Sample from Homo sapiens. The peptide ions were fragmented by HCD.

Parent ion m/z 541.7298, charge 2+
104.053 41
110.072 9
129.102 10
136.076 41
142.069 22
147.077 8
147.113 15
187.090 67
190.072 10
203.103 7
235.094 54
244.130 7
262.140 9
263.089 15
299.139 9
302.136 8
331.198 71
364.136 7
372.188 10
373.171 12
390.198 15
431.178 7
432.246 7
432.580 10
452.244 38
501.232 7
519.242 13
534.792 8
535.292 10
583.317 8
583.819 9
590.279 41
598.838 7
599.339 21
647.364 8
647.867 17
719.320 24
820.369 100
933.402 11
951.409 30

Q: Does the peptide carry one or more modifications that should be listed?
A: No, none to report.

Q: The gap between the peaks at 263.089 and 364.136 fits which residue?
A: For a gap of 101.047, the match is threonine (T), with residue mass 101.048.

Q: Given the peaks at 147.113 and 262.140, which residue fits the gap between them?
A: It works out to 115.027, which fits aspartate (D) (residue mass 115.027).

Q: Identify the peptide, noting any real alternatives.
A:
#1 MMTEAEQDK 0.99

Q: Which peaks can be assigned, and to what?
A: imm. M (104.053), y(1)-18 (129.102), y(1) (147.113), a(2) (235.094), y(2)-18 (244.130), y(2) (262.140), b(2) (263.089), int TEA (302.136), b(3) (364.136), y(3)-18 (372.188), y(3)-17 (373.171), y(3) (390.198), int TEAE (431.178), y(4)-18 (501.232), y(4) (519.242), y(5) (590.279), y(6) (719.320), y(7) (820.369), y(8)-18 (933.402), y(8) (951.409)

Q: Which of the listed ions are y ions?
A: y1, y2, y3, y4, y5, y6, y7 and y8.